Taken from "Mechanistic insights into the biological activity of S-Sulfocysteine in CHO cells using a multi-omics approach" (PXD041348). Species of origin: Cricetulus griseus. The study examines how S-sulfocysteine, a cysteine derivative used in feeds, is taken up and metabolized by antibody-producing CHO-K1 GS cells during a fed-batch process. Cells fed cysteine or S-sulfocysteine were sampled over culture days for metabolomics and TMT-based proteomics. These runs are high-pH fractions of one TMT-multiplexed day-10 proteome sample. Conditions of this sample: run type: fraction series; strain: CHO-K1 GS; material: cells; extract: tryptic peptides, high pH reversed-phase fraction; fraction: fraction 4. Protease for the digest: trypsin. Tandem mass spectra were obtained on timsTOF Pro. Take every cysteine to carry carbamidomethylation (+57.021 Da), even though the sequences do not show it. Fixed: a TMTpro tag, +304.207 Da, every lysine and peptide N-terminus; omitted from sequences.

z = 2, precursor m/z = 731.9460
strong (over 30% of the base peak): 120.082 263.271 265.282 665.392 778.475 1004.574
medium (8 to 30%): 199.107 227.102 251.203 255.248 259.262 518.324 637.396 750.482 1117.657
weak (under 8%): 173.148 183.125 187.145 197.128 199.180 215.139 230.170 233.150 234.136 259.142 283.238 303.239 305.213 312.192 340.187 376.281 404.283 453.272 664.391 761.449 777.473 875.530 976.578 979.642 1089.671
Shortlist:
#1 VNFLPEIITL (almost certain)
Modified residues: only the fixed ones | Formula: C64[13C]7H116N12[15N]2O18 | Calculated mass: 1461.8768 Da | Precursor error: +0.5 ppm | Matched intensity: 68% | Observed mass: 1461.877 Da | Order taken from the database: T9-L10
Fragment ions: 233.150 [y2], 404.283 [b1], 518.324 [b2], 665.392 [b3], 778.475 [b4], 875.530 [b5], 1004.574 [b6], 1117.657 [b7], 215.139 [y2-H2O], 761.449 [b4-NH3], 637.396 [a3], 750.482 [a4], 976.578 [a6], 199.107 [int PE-CO], 227.102 [int PE], 340.187 [int LPE], 453.272 [int LPEI], 120.082 [imm(F)], 305.213 [tag ion]